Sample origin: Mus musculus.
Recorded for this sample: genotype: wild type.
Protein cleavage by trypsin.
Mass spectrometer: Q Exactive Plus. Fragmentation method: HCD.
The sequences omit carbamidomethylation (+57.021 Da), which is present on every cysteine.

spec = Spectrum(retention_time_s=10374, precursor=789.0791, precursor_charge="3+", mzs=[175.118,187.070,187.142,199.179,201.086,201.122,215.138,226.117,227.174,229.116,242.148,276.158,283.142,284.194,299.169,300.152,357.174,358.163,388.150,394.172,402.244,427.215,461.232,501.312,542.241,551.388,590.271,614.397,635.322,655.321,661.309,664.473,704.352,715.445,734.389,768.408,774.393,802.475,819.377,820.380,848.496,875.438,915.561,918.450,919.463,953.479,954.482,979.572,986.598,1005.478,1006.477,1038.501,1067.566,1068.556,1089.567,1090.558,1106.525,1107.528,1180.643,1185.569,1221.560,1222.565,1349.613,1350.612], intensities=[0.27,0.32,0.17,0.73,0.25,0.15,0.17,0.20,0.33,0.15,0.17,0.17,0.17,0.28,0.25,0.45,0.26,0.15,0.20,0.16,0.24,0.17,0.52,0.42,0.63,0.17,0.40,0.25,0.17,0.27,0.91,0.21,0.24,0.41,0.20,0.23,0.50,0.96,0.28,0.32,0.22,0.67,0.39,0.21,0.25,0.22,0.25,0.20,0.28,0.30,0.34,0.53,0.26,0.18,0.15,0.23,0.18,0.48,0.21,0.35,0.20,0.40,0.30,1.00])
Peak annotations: y2 at 276.158, y4 at 461.232, y5 at 590.271, y6 at 661.309, y7 at 774.393, y8 at 875.438, y9 at 1038.501, y10 at 1185.569, b2 at 187.070, b3 at 300.152, b9 at 954.482, b10 at 1067.566, b11 at 1180.643, y16-H2O++ at 919.463, internal GLL at 284.194, internal PSLE at 427.215, internal PSLED at 542.241, internal PSLEDL at 655.321
Top hit: Q(+0.98)GLLPSLEDLLFYTIAEGQEK (confidence 98%)
Modified residues: deamidation on Q1; Molecular formula: C108H169N23O36; Theoretical neutral mass: 2364.2101 Da; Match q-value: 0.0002; Protein: Glutaminase kidney isoform, mitochondrial (Gls, D3Z7P3); Observed mass: 2364.215 Da; Residues whose order the peaks leave open: Q1-G2, L4-D9, G18-Q19, E20-K21